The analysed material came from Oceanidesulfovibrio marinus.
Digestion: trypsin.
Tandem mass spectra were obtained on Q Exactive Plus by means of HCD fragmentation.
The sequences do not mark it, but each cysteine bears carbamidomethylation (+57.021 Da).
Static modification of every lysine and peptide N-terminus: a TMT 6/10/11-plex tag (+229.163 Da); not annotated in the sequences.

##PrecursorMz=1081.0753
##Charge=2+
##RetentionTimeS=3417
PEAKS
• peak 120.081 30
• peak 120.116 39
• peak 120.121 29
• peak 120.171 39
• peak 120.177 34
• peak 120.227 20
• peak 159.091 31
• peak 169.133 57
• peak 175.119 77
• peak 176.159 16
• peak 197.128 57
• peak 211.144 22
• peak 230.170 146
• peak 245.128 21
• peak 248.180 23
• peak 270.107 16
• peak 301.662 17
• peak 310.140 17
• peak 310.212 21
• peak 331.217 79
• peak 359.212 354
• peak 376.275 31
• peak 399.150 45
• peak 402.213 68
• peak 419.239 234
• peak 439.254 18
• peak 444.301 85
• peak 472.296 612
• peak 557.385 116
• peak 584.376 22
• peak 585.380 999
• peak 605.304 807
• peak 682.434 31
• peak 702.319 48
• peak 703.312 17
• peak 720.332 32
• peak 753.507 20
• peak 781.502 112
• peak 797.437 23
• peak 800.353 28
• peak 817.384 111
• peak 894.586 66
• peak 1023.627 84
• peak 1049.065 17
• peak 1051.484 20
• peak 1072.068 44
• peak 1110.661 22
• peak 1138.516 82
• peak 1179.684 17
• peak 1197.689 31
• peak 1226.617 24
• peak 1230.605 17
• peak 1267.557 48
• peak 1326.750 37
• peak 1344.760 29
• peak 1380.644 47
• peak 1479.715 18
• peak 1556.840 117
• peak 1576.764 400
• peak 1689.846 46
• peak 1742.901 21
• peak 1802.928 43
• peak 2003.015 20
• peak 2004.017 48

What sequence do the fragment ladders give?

Precursor neutral mass is 2160.136 Da (m/z 1081.0753, charge state 2+).

The y series goes from the C-terminus, and its starting value is water plus a proton (19.018):
y1 175.119: +156.101 = R
y3 419.239: +244.120 = a gap that may be F + P, or L/I + M (this step gives no order)
y? 605.304: +186.065 = a gap that may be W, or A + D, or E + G (this step gives no order)
y? 720.332: +115.028 = a gap consistent with D
y? 817.384: +97.052 = P
y? 1051.484: +234.100 = a gap that may be A + Y, or F + S, or H + P (this step gives no order)
y? 1138.516: +87.032 = S
y? 1267.557: +129.041 = E
y? 1380.644: +113.087 = L/I
y? 1479.715: +99.071 = V
y? 1576.764: +97.049 = P
y? 1689.846: +113.082 = L/I
y? 1802.928: +113.082 = L/I
Difference between MH+ and the last y ion: 358.22 = E with the terminal +229.16

The b series is read from the N-terminus and starts from a proton (1.007):
b1 359.212: +358.205 = E with the terminal +229.16
b2 472.296: +113.084 = L/I
b3 585.380: +113.084 = L/I
b4 682.434: +97.054 = P
b5 781.502: +99.068 = V
b6 894.586: +113.084 = L/I
b7 1023.627: +129.041 = E
b8 1110.661: +87.034 = S
b9 1197.689: +87.028 = S
b10 1344.760: +147.071 = F
b12 1556.840: +212.080 = a gap that may be D + P (this step gives no order)
b? 1742.901: +186.061 = a gap that may be W, or A + D, or E + G (this step gives no order)
Delta mass, final b ion to full peptide (MH+ minus water): 400.23 = unidentified residues

From these steps alone: ELLPVLESSFP[gap 115.028][gap 186.061][gap 244.120]R. L = Leu or Ile.

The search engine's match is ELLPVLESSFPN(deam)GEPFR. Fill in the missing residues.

N(deam) accounts for the 115.028 gap (calc. 115.027).
GE accounts for the 186.061 gap (calc. 186.064).
PF accounts for the 244.120 gap (calc. 244.121).
Its calculated mass is 2160.131 Da, and the precursor gives 2160.136.

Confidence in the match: firm, 99%
Fragment assignments: 585.380 is b_3; 605.304 is y_5; 472.296 is b_2; 1576.764 is y_14; 359.212 is b_1; 419.239 is y_3; 230.170 is tag ion; 1556.840 is b_12; 557.385 is a_3; 781.502 is b_5; 817.384 is y_7; 444.301 is a_2; 1023.627 is b_7; 1138.516 is y_10; 331.217 is a_1; 175.119 is y_1; 402.213 is y_3-NH3; 894.586 is b_6; 169.133 is PV-CO internal; 197.128 is PV internal; 1267.557 is y_11; 702.319 is y_6-H2O; 1380.644 is y_12; 1689.846 is y_15; 399.150 is PN(deam)GE internal; 1072.068 is prec-H2O(2+); 1802.928 is y_16; 1326.750 is b_10-H2O; 720.332 is y_6; 682.434 is b_4; 1197.689 is b_9; 120.081 is immonium F; 1344.760 is b_10; 800.353 is y_7-NH3; 211.144 is LP internal; 1110.661 is b_8; 310.212 is LPV internal; 1742.901 is b_14; 245.128 is FP internal; 1051.484 is y_9; 753.507 is a_5; 439.254 is PVLE internal; 1479.715 is y_13; 1179.684 is b_9-H2O; 270.107 is PN(deam)G internal